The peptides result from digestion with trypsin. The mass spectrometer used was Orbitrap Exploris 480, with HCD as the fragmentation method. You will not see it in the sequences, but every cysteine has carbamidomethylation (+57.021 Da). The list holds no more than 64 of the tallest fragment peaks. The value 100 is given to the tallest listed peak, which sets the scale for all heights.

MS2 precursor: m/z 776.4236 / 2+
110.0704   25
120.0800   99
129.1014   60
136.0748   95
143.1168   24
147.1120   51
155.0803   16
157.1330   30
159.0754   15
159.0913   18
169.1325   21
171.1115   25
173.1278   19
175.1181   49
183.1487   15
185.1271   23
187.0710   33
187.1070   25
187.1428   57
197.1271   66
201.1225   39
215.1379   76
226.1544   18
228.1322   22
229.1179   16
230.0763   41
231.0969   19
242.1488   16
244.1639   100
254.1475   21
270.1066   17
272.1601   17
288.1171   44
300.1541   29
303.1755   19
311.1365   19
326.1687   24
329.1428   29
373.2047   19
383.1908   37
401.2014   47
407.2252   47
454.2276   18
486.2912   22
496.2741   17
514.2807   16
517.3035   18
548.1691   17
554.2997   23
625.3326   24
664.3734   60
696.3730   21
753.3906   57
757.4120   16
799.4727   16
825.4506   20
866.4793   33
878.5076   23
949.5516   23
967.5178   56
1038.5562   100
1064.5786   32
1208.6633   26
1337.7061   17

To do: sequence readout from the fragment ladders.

Precursor m/z = 776.4236, charge = 2+, neutral mass = 1550.833 Da.

y ions: C-terminus first, starting mass water plus a proton (19.018):
y1 147.1120: +128.0942 = K
y2 244.1639: +97.0519 = P
y3 407.2252: +163.0613 = Y
y4 554.2997: +147.0745 = F
y5 625.3326: +71.0329 = A
y6 696.3730: +71.0404 = A
y7 753.3906: +57.0176 = G
y8 866.4793: +113.0887 = L/I
y9 967.5178: +101.0385 = T
y10 1038.5562: +71.0384 = A
y12 1208.6633: +170.1071 = maybe A + V, or G + L/I; order not shown
y13 1337.7061: +129.0428 = E
From: last y ion; to: whole peptide (MH+); difference: 214.13 = maybe L/I + T; order not shown

b ions read from the N-terminal end; the starting point is a proton (1.007):
b2 215.1379: +214.1306 = maybe L/I + T; order not shown
b 401.2014: +186.0635 = maybe W, or A + D, or E + G; order not shown
b 514.2807: +113.0793 = L/I

Between the cleavages of b 401.2014 and y 1208.6633, by the precursor mass: 57.02 = G

So far the sequence reads <gap 214.1306>EGLATLGAAFYPK, with masses in place of the unread parts. Leu and Ile weigh the same, so both are written L.

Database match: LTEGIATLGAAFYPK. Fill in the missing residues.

The gap of 214.1306 is LT, calculated 214.132.
Total: 1550.834 Da calculated, 1550.833 Da from the precursor.

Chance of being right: 0.99
Fragment annotation:
120.0800,F immonium
129.1014,y1-H2O
136.0748,Y immonium
143.1168,internal GI-CO
147.1120,y1
157.1330,internal IA-CO
159.0754,internal EG-CO
171.1115,internal GI
185.1271,internal IA
187.0710,internal EG
187.1428,a2
197.1271,b2-H2O
215.1379,b2
226.1544,y2-H2O
231.0969,internal TE
242.1488,internal GIA
244.1639,y2
254.1475,internal TLG-H2O
270.1066,internal TEG-H2O
272.1601,internal TLG
288.1171,internal TEG
300.1541,internal EGI
311.1365,internal FY
326.1687,b3-H2O
373.2047,a4
383.1908,b4-H2O
401.2014,b4
407.2252,y3
486.2912,a5
496.2741,b5-H2O
514.2807,b5
554.2997,y4
625.3326,y5
696.3730,y6
753.3906,y7
866.4793,y8
967.5178,y9
1038.5562,y10
1208.6633,y12
1337.7061,y13